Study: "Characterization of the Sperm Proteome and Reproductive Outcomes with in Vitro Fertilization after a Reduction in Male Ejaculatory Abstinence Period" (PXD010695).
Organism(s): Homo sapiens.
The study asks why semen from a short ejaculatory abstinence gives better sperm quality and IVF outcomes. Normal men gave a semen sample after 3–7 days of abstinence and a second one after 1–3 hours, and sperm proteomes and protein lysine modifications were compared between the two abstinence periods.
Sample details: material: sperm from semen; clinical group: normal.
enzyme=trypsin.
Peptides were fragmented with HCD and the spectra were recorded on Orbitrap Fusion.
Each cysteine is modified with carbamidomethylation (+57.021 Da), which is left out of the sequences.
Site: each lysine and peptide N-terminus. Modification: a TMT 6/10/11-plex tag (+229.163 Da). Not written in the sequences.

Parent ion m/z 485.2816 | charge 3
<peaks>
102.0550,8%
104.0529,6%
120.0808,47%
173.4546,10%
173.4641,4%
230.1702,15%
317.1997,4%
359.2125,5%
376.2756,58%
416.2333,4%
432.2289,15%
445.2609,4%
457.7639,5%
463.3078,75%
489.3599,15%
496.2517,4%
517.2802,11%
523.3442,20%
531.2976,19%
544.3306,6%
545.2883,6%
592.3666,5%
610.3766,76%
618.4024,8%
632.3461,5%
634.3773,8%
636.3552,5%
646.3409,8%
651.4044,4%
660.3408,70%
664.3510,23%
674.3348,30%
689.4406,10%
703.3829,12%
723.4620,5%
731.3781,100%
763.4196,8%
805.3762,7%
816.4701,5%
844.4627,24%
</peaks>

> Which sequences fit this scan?
- SDVEAIFSK (confidence 99%)

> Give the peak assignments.
102.0550 Imm-E | 120.0808 Imm-F | 230.1702 tag ion | 317.1997 b1+ | 376.2756 y1+ | 432.2289 b2+ | 463.3078 y2+ | 531.2976 b3+ | 592.3666 y3-H2O+ | 610.3766 y3+ | 632.3461 a4+ | 660.3408 b4+ | 703.3829 a5+ | 723.4620 y4+ | 731.3781 b5+ | 816.4701 a6+ | 844.4627 b6+

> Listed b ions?
b1, b2, b3, b4, b5 and b6.

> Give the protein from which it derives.
Heterogeneous nuclear ribonucleoprotein C-like 1 (HNRNPCL1, O60812), residues 31 to 39 (not unique: other genes encoding it, 3).

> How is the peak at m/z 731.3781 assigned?
The peak at m/z 731.3781 belongs to b5+, i.e. the first 5 residues (SDVEA), charge 1+.